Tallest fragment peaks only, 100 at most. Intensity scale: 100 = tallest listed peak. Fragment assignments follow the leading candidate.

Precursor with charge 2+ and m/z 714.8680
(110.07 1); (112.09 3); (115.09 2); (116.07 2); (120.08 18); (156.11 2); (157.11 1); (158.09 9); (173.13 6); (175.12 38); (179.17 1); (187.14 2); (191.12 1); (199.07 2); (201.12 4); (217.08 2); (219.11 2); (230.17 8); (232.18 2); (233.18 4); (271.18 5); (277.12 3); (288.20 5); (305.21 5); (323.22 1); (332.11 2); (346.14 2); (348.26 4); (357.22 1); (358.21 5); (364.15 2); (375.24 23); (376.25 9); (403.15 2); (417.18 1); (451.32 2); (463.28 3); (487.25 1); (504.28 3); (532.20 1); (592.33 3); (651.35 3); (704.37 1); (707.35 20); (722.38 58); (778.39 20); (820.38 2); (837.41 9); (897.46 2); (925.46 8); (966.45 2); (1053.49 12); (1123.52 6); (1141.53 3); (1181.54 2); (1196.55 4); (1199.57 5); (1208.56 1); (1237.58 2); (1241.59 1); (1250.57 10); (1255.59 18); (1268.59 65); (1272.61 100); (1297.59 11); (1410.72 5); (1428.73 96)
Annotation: y1 175.12, y2 288.20, y3 375.24, y4 504.28, y5 651.35, y6 722.38, y7 837.41, y8 966.45, y9 1053.49, b1 376.25, b2 463.28, b3 592.33, b4 707.35, b5 778.39, b6 925.46, b8 1141.53, y1-H2O 157.11, y1-NH3 158.09, y2-NH3 271.18, y3-H2O 357.22, y3-NH3 358.21, y4-NH3 487.25, y6-H2O 704.37, y7-NH3 820.38, b8-H2O 1123.52, a1 348.26, a6 897.46, parent 1428.73, internal SL-CO 173.13, internal AF-CO 191.12, internal SE-H2O 199.07, internal SL 201.12, internal SE 217.08, internal AF 219.11, internal FE 277.12, internal SED 332.11, internal FES-H2O 346.14, internal FES 364.15, internal SEDA 403.15, imm R-NH3 112.09, imm F 120.08, cleaved tag 305.21
Possible sequences:
- (tmtpro)-ASEDAFESLR (very high, 99%)
Modifications: a TMTpro tag on the N-terminus
Elemental formula: C55[13C]7H98N14[15N]2O22
Theoretical neutral mass: 1427.7217 Da
Mass error: -0.2 ppm
Intensity explained: 61%
Source protein: Elongin-B (ELOB, A0A9F2NHE2)
Residues: 81-90
Protein's organism: Python bivittatus
Neutral mass: 1427.721 Da

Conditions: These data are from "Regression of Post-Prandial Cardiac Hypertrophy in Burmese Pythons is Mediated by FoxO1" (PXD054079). The biological source of the sample is Python bivittatus. Recorded for this sample: material: heart ventricle tissue; mixed: pooled feeding timepoints (TMT multiplex). Proteins were subjected to digestion with trypsin. Note that the instrument was Q Exactive HF-X. Note that fragments of known charge are reported as if singly charged.